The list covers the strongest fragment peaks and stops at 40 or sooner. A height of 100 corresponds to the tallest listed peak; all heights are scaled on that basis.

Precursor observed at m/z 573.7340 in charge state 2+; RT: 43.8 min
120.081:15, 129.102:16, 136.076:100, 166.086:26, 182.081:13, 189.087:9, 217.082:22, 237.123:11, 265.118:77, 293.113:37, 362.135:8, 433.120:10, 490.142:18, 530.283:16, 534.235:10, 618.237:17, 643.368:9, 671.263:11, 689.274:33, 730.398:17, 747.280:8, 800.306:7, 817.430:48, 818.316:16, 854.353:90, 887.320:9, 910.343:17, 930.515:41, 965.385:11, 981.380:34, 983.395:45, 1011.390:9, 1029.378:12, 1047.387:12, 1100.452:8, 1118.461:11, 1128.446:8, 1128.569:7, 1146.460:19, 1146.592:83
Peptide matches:
- YECPECGKAF [0.90]
Calculated mass: 1145.4522 Da; Precursor mass error: +1.1 ppm; Explained intensity: 51%; Bond coverage: 4 of 9; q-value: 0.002; Observed mass: 1145.453 Da
Peak assignments: 166.09 y1 +F; 237.12 y2 +A; 854.35 y8; 983.40 y9 +E; 293.11 b2 +YE; 910.34 b8; 981.38 b9 +A; 965.39 y9-18; 265.12 a2; 1146.46 precursor; 433.12 internal CPEC; 120.08 imm. F; 136.08 imm. Y

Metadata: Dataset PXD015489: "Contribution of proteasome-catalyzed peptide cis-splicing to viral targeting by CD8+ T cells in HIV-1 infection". This one is from Homo sapiens. Cells lysed, HLA-I complexes immunoprecipitated with W6/32, peptides acid-eluted, RP-HPLC fractionated (odd/even pools without beta2-microglobulin), label-free LC-MS/MS on Orbitrap Fusion Lumos with de novo sequencing. Conditions of this sample: strain: C8166; material: T cell line cells; treatment: uninfected; extract: HLA class I-bound peptides (W6/32 immunoprecipitation). Digestion enzyme: none used. Spectrometer: Orbitrap Fusion Lumos.